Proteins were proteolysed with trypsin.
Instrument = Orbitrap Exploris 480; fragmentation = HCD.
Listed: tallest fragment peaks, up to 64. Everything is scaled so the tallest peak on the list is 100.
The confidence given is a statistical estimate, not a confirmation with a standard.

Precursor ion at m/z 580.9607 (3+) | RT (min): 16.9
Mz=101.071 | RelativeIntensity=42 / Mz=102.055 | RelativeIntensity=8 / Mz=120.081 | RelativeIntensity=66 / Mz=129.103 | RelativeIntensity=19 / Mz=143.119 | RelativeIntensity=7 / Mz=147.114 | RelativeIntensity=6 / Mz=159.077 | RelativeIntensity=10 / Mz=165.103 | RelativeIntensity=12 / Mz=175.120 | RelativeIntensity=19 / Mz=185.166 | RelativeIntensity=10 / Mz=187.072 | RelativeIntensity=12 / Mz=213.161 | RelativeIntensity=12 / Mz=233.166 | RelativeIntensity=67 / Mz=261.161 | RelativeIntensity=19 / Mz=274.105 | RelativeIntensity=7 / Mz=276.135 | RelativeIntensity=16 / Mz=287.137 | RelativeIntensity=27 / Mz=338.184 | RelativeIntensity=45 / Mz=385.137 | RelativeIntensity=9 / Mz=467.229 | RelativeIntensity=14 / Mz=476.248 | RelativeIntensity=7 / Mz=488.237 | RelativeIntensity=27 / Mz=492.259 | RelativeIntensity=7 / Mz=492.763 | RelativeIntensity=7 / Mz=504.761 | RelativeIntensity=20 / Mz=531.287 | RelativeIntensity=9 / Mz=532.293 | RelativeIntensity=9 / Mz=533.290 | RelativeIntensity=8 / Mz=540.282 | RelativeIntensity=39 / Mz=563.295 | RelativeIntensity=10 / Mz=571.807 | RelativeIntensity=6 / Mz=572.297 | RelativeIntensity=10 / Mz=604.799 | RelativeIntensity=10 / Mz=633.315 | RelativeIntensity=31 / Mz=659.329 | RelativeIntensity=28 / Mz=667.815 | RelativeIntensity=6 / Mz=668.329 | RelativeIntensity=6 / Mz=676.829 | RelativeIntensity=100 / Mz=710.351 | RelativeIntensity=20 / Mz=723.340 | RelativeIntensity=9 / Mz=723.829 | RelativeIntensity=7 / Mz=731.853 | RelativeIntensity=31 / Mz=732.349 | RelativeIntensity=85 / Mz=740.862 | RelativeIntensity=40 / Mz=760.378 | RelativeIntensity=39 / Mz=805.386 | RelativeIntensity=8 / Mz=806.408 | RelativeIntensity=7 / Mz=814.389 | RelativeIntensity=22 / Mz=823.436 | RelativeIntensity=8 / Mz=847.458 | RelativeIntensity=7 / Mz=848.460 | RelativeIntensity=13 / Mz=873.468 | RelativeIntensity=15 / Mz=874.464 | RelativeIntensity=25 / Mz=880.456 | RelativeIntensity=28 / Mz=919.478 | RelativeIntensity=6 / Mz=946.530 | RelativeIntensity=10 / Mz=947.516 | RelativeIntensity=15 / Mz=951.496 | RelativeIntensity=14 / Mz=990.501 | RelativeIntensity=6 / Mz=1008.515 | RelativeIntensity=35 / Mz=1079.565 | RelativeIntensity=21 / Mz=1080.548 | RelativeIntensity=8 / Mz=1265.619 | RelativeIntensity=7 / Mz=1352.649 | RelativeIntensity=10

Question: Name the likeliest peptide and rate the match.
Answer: IFQSGEAGAGLKDEYR
Chance of being right: 0.99

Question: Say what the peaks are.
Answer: Q immonium 101.071 | E immonium 102.055 | F immonium 120.081 | internal GE-CO 159.077 | y1 175.120 | internal GE 187.072 | a2 233.166 | b2 261.161 | internal SGE 274.105 | internal FQ 276.135 | y2 338.184 | y3 467.229 | b4 476.248 | y9^2+ 504.761 | y10^2+ 540.282 | y11^2+ 604.799 | y12^2+ 633.315 | y13-H2O^2+ 667.815 | y13^2+ 676.829 | y5 710.351 | y14-H2O^2+ 731.853 | y14-NH3^2+ 732.349 | y14^2+ 740.862 | y15-H2O^2+ 805.386 | y6-NH3 806.408 | y15^2+ 814.389 | y6 823.436 | y7 880.456 | y8 951.496 | y9-H2O 990.501 | y9 1008.515 | y10 1079.565 | y12 1265.619 | y13 1352.649

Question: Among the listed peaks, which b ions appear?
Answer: b2 and b4.

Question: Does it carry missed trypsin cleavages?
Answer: Yes, 1: after K12.